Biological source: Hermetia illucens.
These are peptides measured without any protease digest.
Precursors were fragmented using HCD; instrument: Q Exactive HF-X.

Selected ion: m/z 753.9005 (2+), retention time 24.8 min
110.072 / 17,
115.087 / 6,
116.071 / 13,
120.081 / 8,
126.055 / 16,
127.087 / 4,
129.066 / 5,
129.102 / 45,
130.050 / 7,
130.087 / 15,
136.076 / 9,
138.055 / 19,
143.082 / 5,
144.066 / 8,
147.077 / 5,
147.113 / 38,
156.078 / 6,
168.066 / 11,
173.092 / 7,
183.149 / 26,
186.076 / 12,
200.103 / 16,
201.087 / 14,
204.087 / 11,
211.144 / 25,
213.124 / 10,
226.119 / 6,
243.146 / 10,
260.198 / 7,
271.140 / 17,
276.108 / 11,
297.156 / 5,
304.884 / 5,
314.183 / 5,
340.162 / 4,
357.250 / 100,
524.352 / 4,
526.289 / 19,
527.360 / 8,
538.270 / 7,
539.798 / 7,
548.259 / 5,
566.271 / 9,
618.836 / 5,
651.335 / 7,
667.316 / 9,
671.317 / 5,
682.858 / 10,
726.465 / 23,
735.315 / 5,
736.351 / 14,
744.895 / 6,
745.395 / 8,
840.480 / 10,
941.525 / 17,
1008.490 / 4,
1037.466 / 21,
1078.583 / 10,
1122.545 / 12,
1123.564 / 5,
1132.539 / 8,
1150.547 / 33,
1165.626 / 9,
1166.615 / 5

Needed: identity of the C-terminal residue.
Lysine [K].

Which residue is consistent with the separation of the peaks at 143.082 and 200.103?
Gap of 57.021 observed, consistent with residue mass 57.021 for glycine (G).

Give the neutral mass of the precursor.
1505.786 Da. Working: subtract the proton mass 1.00728 from the m/z, then multiply by 2.

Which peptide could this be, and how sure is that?
AAGAASHTSPEGIPIK
Match confidence: firm

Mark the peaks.
imm(H) at 110.072; a2 at 115.087; int(AG) at 129.066; y1-H2O at 129.102; y1-NH3 at 130.087; b2 at 143.082; y1 at 147.113; int(IP-CO) at 183.149; b3 at 200.103; int(IP) at 211.144; a4 at 243.146; y2 at 260.198; b4 at 271.140; y3 at 357.250; y5 at 527.360; a7 at 538.270; y10++ at 539.798; b7-H2O at 548.259; b7 at 566.271; y12++ at 618.836; b8 at 667.316; y14++ at 682.858; p-H2O++ at 744.895; p-NH3++ at 745.395; y8 at 840.480; y9 at 941.525; b12 at 1037.466; y10 at 1078.583; b13-H2O at 1132.539; b13 at 1150.547; y11 at 1165.626

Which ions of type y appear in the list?
y1, y2, y3, y5, y8, y9, y10, y11, y12 and y14.

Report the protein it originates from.
Pupal cuticle protein Edg-78E (HERILL_LOCUS13158, A0A7R8V0P3), residues 66 to 81 (shared; other genes: 1).

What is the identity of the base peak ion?
The peak at m/z 357.250 comes from y3, that is, the last 3 residues (PIK), charge 1+.